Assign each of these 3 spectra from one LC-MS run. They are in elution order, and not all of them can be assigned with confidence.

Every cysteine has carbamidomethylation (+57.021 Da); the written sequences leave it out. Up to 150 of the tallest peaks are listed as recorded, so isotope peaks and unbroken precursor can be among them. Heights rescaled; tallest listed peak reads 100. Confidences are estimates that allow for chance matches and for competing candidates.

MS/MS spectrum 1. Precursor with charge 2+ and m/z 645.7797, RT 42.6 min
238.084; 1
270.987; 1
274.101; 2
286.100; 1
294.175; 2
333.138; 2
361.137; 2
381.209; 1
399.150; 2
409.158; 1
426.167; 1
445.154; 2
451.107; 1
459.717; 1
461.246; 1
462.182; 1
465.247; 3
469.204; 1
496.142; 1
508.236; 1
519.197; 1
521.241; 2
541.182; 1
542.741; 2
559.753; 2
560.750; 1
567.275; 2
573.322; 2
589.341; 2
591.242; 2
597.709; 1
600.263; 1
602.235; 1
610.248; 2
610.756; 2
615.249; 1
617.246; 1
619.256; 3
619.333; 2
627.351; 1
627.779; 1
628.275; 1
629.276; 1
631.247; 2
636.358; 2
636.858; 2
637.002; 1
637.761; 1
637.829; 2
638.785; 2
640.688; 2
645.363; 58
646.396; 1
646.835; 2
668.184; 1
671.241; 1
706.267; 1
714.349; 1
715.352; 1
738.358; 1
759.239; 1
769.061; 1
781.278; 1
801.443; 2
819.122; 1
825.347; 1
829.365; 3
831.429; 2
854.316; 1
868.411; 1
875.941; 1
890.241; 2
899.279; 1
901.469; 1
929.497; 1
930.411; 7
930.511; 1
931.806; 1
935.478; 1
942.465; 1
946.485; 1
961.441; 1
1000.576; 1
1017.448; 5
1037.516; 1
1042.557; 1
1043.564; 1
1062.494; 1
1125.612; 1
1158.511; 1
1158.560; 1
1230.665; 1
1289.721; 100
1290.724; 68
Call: N[Deamidated]GTSTDFEGSFK [highly likely]
Intensity explained: 9%; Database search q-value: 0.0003
Assignments: [(274.101, "b3"), (294.175, "y2"), (333.138, "a4"), (361.137, "b4"), (381.209, "y3"), (445.154, "b5-NH3"), (462.182, "b5"), (559.753, "y10++"), (567.275, "y5"), (706.267, "b7-H2O"), (714.349, "y6"), (715.352, "y6 iso1"), (829.365, "y7"), (930.411, "y8"), (1017.448, "y9")]

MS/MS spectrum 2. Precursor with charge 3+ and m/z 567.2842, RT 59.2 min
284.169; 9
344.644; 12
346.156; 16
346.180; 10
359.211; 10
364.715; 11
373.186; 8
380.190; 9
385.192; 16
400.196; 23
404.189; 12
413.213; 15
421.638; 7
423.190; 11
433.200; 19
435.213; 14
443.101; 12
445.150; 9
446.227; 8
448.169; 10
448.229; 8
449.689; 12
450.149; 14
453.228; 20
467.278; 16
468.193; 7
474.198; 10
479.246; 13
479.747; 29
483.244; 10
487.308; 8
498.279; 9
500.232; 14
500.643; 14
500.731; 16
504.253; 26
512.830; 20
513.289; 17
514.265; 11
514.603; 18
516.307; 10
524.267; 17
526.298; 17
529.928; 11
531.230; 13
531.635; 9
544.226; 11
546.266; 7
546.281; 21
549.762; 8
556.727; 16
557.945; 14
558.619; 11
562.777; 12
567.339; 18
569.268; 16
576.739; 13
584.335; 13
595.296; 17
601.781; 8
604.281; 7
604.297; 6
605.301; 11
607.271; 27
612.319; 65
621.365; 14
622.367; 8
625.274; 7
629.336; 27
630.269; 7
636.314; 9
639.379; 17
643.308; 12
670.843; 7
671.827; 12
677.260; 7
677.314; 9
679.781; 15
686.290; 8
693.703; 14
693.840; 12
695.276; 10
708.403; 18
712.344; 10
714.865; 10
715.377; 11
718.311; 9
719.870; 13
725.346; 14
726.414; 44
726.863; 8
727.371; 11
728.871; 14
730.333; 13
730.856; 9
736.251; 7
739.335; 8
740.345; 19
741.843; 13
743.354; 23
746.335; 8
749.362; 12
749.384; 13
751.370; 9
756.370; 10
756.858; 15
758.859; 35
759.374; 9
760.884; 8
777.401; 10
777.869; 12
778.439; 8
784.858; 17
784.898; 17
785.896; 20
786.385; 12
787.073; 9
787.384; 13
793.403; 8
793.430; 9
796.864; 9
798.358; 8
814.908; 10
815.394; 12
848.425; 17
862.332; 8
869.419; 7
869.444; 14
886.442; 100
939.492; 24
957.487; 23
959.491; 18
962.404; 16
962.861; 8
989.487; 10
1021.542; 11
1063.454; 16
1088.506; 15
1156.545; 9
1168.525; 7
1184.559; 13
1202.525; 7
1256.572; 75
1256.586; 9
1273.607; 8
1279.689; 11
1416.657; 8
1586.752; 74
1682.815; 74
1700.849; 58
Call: KAMLAN[Ammonia-loss]MACSLIEHK [about even]
Assignments: [(284.169, "y2"), (380.190, "int. IEH"), (413.213, "y3"), (435.213, "y7-NH3++"), (450.149, "int. MACS"), (479.246, "y8++"), (498.279, "b5-NH3"), (526.298, "y4"), (531.230, "b10++"), (595.296, "b6-NH3"), (612.319, "b6"), (621.365, "y5-H2O"), (622.367, "y5-H2O iso1"), (639.379, "y5"), (708.403, "y6-H2O"), (725.346, "b7-H2O"), (726.414, "y6"), (741.843, "y13-H2O++"), (743.354, "b7"), (777.869, "y14-NH3++"), (869.419, "y7-NH3"), (886.442, "y7"), (957.487, "y8"), (1088.506, "y9"), (1156.545, "b11-H2O"), (1168.525, "y10-NH3"), (1256.572, "y11"), (1416.657, "b13")]

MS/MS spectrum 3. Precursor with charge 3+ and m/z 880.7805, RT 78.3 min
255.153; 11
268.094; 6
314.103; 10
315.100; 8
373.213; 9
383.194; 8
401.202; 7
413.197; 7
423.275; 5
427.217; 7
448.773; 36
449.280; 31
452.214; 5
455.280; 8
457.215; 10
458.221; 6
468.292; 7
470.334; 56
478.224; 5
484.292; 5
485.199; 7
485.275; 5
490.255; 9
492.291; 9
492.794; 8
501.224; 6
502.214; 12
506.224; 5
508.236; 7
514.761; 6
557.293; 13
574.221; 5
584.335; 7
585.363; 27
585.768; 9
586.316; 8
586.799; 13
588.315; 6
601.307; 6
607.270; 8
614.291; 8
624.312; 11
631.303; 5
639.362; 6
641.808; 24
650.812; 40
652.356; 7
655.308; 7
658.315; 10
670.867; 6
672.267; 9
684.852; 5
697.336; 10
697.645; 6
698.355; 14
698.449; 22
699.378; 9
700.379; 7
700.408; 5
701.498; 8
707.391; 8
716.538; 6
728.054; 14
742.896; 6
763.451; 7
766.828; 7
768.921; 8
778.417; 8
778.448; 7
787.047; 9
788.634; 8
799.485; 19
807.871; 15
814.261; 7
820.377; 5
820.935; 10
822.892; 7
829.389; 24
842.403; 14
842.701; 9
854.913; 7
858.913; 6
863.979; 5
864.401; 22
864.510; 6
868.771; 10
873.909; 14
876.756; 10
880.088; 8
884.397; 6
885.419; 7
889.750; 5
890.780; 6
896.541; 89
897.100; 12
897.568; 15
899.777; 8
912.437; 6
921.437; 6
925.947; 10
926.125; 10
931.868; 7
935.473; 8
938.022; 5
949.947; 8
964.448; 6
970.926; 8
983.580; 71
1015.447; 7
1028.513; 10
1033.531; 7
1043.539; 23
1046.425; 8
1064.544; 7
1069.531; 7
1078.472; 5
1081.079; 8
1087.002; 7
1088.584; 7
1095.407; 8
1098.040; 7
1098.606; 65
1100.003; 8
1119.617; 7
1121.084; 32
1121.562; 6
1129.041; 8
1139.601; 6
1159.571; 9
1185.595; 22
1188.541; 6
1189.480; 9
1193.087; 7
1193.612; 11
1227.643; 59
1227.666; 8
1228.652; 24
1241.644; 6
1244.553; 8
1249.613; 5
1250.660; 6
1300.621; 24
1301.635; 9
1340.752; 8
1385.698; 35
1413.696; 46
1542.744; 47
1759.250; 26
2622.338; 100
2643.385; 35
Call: GTLEGVLDHYASGIEDSPTLDPILK [almost certain]
Intensity explained: 44%; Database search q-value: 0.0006; From protein: Cytochrome c peroxidase (SAMN05444388_102589, A0A1M6WM85); Position in protein: 285-309; Protein's organism: Flavobacterium johnsoniae
Assignments: [(383.194, "b4-H2O"), (401.202, "b4"), (427.217, "int. PTLD"), (448.773, "y8++"), (470.334, "y4"), (492.291, "y9++"), (492.794, "y9++ iso1"), (557.293, "b6"), (585.363, "y5"), (641.808, "b13-H2O++"), (650.812, "b13++"), (652.356, "b7-H2O"), (670.867, "y12++"), (698.355, "b14-H2O++"), (698.449, "y6"), (699.378, "y13++"), (742.896, "y14++"), (778.417, "y15++"), (799.485, "y7"), (820.377, "b16-H2O++"), (829.389, "b16++"), (896.541, "y8"), (912.437, "b18-H2O++"), (921.437, "b18++"), (983.580, "y9"), (1028.513, "b20++"), (1033.531, "y19-H2O++"), (1098.606, "y10"), (1227.643, "y11"), (1228.652, "y11 iso1"), (1241.644, "y23++"), (1300.621, "b13"), (1301.635, "b13 iso1"), (1340.752, "y12"), (1385.698, "a14"), (1413.696, "b14"), (1542.744, "b15")]

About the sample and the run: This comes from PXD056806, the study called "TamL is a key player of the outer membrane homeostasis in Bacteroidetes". Sample species: Flavobacterium johnsoniae. Enzymatic digestion was performed using trypsin. Spectrometer: timsTOF Pro.